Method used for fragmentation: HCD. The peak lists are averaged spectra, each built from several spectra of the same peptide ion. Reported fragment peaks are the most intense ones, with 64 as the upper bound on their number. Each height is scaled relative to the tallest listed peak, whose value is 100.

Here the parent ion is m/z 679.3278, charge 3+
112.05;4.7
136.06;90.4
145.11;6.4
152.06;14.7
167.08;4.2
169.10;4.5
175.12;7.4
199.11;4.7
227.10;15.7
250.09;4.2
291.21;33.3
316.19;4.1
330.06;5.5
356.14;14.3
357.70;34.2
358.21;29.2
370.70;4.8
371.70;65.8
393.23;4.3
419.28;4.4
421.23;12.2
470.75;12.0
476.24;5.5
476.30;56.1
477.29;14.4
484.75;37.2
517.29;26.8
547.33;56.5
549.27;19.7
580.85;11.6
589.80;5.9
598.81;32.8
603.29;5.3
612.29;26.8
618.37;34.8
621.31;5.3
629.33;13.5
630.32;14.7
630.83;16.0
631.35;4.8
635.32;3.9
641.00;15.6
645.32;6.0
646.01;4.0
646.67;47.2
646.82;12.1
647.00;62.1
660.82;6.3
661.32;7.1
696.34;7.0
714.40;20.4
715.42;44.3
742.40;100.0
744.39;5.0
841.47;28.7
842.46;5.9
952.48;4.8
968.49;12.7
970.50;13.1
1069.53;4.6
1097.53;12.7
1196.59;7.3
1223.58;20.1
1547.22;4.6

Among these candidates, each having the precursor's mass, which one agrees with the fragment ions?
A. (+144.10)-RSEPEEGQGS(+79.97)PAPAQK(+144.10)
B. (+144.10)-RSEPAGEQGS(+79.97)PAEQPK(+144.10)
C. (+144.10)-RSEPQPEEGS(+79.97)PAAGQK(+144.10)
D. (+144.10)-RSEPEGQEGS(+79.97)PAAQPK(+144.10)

Answer: C
Matched b and y ion counts: 3 for A, 4 for B, 14 for C and 2 for D.

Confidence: 0.99
Fragment ions:
whole tag	145.11
internal PA	169.10
internal EP-CO	199.11
internal EP	227.10
y1	291.21
internal PEE	356.14
y6²⁺	358.21
b5²⁺	371.70
y2	419.28
b7-NH3²⁺	476.24
y3	476.30
y3 13C	477.29
b7²⁺	484.75
b3	517.29
y4	547.33
b8²⁺	549.27
y11-H3PO4²⁺	598.81
b10-H3PO4²⁺	612.29
y5	618.37
prec-H3PO4³⁺	646.67
prec-H3PO4³⁺ 13C	647.00
b11-H3PO4²⁺	660.82
b11-H3PO4²⁺ 13C	661.32
b12-H3PO4²⁺	696.34
a5	714.40
y6	715.42
b5	742.40
y8-H3PO4	841.47
y8-H3PO4 13C	842.46
b7	968.49
y9-H3PO4	970.50
a8	1069.53
b8	1097.53
b10-H3PO4	1223.58